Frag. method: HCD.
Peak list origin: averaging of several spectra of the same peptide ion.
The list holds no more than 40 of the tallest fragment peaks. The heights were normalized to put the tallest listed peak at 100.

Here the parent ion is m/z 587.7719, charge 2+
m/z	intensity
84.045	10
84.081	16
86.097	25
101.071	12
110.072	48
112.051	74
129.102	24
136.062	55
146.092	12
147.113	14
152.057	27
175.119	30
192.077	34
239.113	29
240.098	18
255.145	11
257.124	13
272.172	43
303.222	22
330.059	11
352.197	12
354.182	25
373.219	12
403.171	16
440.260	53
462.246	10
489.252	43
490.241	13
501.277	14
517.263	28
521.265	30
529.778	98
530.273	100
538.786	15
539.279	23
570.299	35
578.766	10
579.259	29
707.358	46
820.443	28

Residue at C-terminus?
It is arginine (R).

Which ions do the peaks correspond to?
y1 at 175.119; y2 at 272.172; y3 at 373.219; y4 at 501.277; y6++ at 403.171; b2 at 257.124; y2-NH3 at 255.145; y5-H3PO4 at 570.299; y6-H3PO4 at 707.358; y6-H3PO4++ at 354.182; y7-H3PO4 at 820.443; b2-H2O at 239.113; b2-NH3 at 240.098; b3-H2O at 352.197; b4-H2O at 489.252; b4-NH3 at 490.241; a1 at 101.071; p-H3PO4++ at 538.786; p-H2O++ at 578.766; p-NH3++ at 579.259; imm. Q-NH3 at 84.045; imm. L/I at 86.097; imm. H at 110.072

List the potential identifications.
* QQLHS(+79.97)QTPR - 98%

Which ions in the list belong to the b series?
b2.

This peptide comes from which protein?
Exoribonuclease 2 (rnb, P30850), residues 13 to 21.